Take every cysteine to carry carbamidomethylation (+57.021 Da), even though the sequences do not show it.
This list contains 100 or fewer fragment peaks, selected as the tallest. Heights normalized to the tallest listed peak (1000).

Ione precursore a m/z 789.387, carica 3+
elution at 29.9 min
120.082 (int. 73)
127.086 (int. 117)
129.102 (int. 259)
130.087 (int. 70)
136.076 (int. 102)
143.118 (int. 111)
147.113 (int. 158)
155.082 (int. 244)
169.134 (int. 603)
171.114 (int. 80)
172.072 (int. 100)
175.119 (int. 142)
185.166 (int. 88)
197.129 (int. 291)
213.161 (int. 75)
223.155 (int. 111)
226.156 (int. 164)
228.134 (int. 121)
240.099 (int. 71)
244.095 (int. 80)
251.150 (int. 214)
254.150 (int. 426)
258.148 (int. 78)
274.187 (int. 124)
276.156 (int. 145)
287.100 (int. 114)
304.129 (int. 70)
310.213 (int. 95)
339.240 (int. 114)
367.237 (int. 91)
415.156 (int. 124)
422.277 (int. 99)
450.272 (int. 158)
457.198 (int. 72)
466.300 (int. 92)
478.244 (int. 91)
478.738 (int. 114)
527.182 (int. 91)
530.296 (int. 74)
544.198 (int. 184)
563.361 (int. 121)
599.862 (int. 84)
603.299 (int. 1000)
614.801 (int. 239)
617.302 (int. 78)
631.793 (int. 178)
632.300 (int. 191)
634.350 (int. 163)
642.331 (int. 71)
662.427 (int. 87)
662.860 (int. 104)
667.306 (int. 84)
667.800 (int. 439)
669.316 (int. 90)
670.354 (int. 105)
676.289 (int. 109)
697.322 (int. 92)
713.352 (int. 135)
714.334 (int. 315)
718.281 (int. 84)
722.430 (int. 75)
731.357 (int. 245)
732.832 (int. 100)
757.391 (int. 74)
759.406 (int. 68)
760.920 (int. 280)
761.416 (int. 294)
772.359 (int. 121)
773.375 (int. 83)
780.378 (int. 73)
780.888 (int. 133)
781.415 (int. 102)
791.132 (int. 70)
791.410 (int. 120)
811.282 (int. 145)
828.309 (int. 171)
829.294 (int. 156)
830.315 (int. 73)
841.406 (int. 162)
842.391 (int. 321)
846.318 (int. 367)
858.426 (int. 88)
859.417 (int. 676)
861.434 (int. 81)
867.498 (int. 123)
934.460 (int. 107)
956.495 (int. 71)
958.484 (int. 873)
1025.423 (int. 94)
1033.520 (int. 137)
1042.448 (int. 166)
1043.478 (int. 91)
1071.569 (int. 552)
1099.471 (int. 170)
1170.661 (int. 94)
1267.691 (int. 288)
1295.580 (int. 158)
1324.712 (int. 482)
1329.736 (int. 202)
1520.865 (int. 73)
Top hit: GNDQESSQPVGPVIVQQPTEEK, very strong
Mods: none
Calculated mass: 2365.1397 Da
Matched intensity: 63%
Bonds covered: 14 of 21
Protein's organism: Homo sapiens
Measured neutral mass: 2365.139 Da
Ion assignments:
  127.09 int(GP-CO)
  129.10 y1-H2O
  130.09 y1-NH3
  147.11 y1
  155.08 int(GP)
  169.13 int(PV-CO)
  172.07 b2
  185.17 int(VI-CO)
  197.13 int(PV)
  213.16 int(VI)
  228.13 int(VQ)
  244.10 int(DQ)
  254.15 int(PVG)
  258.15 y2-H2O
  276.16 y2
  287.10 b3
  310.21 int(PVI)
  367.24 int(GPVI)
  415.16 b4
  450.27 int(PVGPV)
  544.20 b5
  603.30 y5
  634.35 y11^2
  662.86 y12^2
  713.35 y6-H2O
  714.33 y6-NH3
  731.36 y6
  760.92 y14^2
  761.42 y14^2 isotope
  828.31 b8-H2O
  829.29 b8-NH3
  841.41 y7-H2O
  842.39 y7-NH3
  846.32 b8
  859.42 y7
  958.48 y8
  1025.42 b10-NH3
  1042.45 b10
  1071.57 y9
  1099.47 b11
  1267.69 y11
  1295.58 b13
  1324.71 y12

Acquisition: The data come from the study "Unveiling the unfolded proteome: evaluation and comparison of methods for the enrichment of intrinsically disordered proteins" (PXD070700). Organism: Homo sapiens. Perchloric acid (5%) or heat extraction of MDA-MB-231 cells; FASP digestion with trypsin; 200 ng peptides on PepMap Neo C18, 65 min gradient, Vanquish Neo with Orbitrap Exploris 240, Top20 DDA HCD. Sample details: strain: MDA-MB-231; material: cells; health: breast adenocarcinoma; medium: DMEM with 10% fetal bovine serum. The digestion used trypsin. Fragment spectra were generated by HCD and measured on Orbitrap Exploris 240.